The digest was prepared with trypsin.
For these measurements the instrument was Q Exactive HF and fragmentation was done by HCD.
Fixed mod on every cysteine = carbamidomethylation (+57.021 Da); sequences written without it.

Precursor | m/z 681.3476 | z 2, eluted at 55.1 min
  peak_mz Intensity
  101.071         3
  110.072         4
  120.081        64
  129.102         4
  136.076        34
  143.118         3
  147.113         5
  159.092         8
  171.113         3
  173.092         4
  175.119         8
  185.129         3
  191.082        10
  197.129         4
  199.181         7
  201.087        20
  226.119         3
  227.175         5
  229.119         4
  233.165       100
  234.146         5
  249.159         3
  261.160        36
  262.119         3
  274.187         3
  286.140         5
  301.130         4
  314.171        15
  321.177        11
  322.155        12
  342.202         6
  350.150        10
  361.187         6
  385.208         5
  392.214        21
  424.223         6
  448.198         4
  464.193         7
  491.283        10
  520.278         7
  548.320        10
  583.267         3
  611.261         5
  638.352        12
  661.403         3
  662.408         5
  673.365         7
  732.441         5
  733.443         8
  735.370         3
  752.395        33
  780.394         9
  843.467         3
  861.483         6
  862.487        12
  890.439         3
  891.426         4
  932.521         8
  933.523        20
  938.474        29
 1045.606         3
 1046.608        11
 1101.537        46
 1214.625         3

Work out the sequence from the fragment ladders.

The neutral mass calculated from the precursor m/z 681.3476 and charge 2+ is 1360.681 Da.

Reading the y ions from the C-terminus, with water plus a proton (19.018) as the start:
y1 147.113: +128.095 = K
y2 234.146: +87.033 = S
y3 321.177: +87.031 = S
y4 392.214: +71.037 = A
y5 491.283: +99.069 = V
y6 638.352: +147.069 = F
y7 752.395: +114.043 = N
y8 938.474: +186.079 = W
y9 1101.537: +163.063 = Y
y10 1214.625: +113.088 = L/I
Mass difference, last y ion to MH+: 147.06 = F

The b series is read from the N-terminus and starts from a proton (1.007):
b2 261.160: +260.153 = possibly F + L/I
b3 424.223: +163.063 = Y

The matched sequence, FIYWNFVASSK, has a theoretical mass of 1360.682 Da. Telling L from I takes more than these masses.

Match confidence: very strong
Fragment assignments:
y1 +K: 147.113
y2 +S: 234.146
y3 +S: 321.177
y4 +A: 392.214
y5 +V: 491.283
y6 +F: 638.352
y7 +N: 752.395
y8 +W: 938.474
y9 +Y: 1101.537
y10 +I: 1214.625
b2 +FI: 261.160
b3 +Y: 424.223
y1-H2O: 129.102
y7-NH3: 735.370
a2: 233.165
int(VA-CO): 143.118
int(VA): 171.113
int(NF): 262.119
int(WN): 301.130
int(YW-CO): 322.155
int(YW): 350.150
int(NFV): 361.187
int(WNF): 448.198
int(YWN): 464.193
int(YWNF): 611.261
immonium F: 120.081
immonium Y: 136.076
immonium W: 159.092
Another precursor seems to contribute: AEILAEALPYIR, charge 2, m/z 679.89; its peaks: y1 175.119, b2 201.087, b3 314.171, y4 548.320, y5 661.403, y6 732.441, y7 861.483, y8 932.521, y9 1045.606